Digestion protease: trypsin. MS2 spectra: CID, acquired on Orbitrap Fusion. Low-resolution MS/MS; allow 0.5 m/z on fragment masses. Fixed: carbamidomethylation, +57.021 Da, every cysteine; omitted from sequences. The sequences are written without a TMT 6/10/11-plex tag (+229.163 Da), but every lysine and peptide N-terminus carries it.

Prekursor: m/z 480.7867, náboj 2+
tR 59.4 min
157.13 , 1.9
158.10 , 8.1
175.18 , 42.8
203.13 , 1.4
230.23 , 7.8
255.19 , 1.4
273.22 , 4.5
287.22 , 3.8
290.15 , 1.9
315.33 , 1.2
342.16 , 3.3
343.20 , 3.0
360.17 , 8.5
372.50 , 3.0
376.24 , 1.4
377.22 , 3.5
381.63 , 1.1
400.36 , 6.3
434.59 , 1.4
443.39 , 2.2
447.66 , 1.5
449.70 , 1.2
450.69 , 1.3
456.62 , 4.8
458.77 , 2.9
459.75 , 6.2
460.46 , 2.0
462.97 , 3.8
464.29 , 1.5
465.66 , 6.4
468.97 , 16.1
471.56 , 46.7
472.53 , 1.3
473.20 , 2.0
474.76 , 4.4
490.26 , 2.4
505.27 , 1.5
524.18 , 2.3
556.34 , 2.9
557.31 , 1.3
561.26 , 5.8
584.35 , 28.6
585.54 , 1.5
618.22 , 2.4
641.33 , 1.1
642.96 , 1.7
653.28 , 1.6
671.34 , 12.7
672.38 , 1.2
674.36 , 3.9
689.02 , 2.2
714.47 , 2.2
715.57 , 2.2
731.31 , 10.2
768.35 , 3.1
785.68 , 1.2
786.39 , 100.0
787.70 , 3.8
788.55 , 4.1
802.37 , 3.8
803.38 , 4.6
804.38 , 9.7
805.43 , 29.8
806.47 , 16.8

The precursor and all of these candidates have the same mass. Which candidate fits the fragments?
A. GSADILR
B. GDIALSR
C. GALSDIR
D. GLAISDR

Option D.

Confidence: confident
Interpreted peaks: 175.18 y1, 377.22 y3, 490.26 y4, 561.26 y5, 674.36 y6, 287.22 b1, 400.36 b2, 584.35 b4, 671.34 b5, 786.39 b6, 158.10 y1-NH3, 360.17 y3-NH3, 768.35 b6-H2O, 443.39 a3, 556.34 a4, 471.56 p-H2O 2+, 585.54 b4 isotope, 672.38 b5 isotope